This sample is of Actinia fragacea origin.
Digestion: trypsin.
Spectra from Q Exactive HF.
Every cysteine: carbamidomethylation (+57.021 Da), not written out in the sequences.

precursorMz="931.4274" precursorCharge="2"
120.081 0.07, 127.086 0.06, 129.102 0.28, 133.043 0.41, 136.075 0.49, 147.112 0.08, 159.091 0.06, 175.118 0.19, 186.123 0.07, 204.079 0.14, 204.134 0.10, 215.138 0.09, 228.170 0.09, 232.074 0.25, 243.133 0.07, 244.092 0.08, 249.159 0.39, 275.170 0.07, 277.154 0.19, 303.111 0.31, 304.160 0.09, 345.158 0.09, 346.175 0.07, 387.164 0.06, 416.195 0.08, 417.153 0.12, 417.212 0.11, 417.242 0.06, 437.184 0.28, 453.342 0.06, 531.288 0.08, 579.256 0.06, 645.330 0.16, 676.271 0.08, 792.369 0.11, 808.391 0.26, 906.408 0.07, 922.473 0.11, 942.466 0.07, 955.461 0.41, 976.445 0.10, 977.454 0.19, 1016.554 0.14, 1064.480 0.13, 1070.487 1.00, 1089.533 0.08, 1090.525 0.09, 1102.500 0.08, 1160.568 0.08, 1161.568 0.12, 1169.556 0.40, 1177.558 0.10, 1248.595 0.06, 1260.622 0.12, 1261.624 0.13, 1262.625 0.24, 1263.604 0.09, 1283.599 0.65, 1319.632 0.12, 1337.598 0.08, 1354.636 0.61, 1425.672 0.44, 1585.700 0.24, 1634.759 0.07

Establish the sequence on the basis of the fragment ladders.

The uncharged mass of the precursor at m/z 931.4274 (2+) is 1860.840 Da.

Series: y; read from: C-terminus; start: water plus a proton (19.018):
y1 175.118: +156.100 = R
y2 304.160: +129.042 = E
y3 417.242: +113.082 = L/I
y4 531.288: +114.046 = N
y5 645.330: +114.042 = N
y6 808.391: +163.061 = Y
y7 955.461: +147.070 = F
y8 1070.487: +115.026 = D
y9 1169.556: +99.069 = V
y10 1283.599: +114.043 = N
y11 1354.636: +71.037 = A
y12 1425.672: +71.036 = A
y13 1585.700: +160.028 = C(+57.02)
MH+ - last y ion: 276.15 = a gap consistent with L/I + Y

In the b series, reading runs from the N-terminus and begins at a proton (1.007):
b2 277.154: +276.147 = a gap consistent with L/I + Y
b3 437.184: +160.030 = C(+57.02)
b5 579.256: +142.072 = a gap consistent with A + A
b7 792.369: +213.113 = a gap consistent with G + R, or N + V

Partial sequence: (276.147 Da)CAANVDFYNNLER. Leu and Ile weigh the same, so both are written L.

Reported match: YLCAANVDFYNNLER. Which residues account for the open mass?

276.147: YL, 276.147 by calculation
The whole peptide comes to 1860.846 Da, against 1860.840 measured.

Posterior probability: 99%
Fragment matches: 1070.487: y8, 1283.599: y10, 1354.636: y11, 136.075: immonium Y, 1425.672: y12, 955.461: y7, 133.043: immonium C(cam), 1169.556: y9, 249.159: a2, 303.111: internal CAA, 437.184: b3, 808.391: y6, 232.074: internal CA, 1585.700: y13, 277.154: b2, 175.118: y1, 645.330: y5, 204.079: internal CA-CO, 417.153: internal CAAN, 792.369: b7, 215.138: internal LE-CO, 304.160: y2, 345.158: internal LCA, 531.288: y4, 416.195: internal LCAA, 676.271: b6-NH3, 1337.598: y11-NH3, 120.081: immonium F, 243.133: internal LE, 579.256: b5, 417.242: y3